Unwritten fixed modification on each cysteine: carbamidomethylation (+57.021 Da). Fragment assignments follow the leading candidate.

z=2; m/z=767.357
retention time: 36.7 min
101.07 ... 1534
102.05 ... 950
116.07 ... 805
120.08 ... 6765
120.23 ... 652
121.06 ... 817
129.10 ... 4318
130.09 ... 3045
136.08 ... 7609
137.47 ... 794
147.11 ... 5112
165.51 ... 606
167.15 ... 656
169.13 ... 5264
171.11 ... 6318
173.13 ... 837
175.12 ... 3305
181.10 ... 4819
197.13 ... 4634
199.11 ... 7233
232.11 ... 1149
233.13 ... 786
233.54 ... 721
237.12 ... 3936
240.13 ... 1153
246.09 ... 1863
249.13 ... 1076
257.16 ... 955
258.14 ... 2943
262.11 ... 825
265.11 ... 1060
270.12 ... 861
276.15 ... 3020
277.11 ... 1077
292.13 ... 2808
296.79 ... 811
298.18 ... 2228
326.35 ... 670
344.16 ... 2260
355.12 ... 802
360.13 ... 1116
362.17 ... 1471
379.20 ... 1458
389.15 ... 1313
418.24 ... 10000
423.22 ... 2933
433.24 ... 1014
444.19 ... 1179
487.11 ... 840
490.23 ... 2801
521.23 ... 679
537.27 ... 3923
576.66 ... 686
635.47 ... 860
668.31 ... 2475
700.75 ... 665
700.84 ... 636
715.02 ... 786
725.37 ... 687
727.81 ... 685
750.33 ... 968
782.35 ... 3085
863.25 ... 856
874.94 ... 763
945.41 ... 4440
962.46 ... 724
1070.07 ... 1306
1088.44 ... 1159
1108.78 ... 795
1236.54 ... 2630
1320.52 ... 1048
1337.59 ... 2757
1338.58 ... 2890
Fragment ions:
147.11 y1
276.15 y2
423.22 y3
537.27 y4
668.31 y5
782.35 y6
945.41 y7
1236.54 y9
1337.59 y10
197.13 b2
298.18 b3
129.10 y1-H2O
130.09 y1-NH3
258.14 y2-H2O
169.13 a2
171.11 internal PT-CO
181.10 internal PT-H2O
199.11 internal PT
246.09 internal NM
292.13 internal YQ
360.13 internal NMN
490.23 internal PTYQ
101.07 imm. Q
102.05 imm. E
120.08 imm. F
136.08 imm. Y
Call: VPTYQYNMNFEK [very strong, 99%]
Mods: none
Bonds covered: 9 of 11
Neutral mass: 1532.699 Da
Order not fixed by the main ion series: V1-P2, Y4-Q5

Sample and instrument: The sample was sourced from Homo sapiens. Proteins were proteolysed with trypsin. Recorded with HCD fragmentation (instrument: LTQ Orbitrap Velos).